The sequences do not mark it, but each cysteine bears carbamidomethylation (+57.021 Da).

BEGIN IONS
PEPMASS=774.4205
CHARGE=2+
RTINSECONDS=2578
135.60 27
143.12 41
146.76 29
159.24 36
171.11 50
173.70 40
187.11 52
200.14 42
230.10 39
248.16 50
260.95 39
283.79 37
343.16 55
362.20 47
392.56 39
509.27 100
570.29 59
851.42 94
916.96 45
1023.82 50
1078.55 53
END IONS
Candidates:
* VSIGLNIDNIFNTK	0.90
Elemental formula: C69H114N18O22
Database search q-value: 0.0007
Taxon: Flavobacterium johnsoniae
Residues the ladder does not order: V1-S2, I3-L5, N6-I7, D8-I10, T13-K14
Identified fragments:
  248.16 y2
  362.20 y3
  509.27 y4
  851.42 y7
  1078.55 y9
  187.11 b2
  343.16 int NID

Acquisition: Sample origin: Flavobacterium johnsoniae UW101. Conditions of this sample: strain: UW101; material: soluble fraction; extract: SDS-PAGE gel bands, trypsin digest. Peptides were produced with trypsin as the protease. Mass spectrometer used: Orbitrap Fusion Lumos.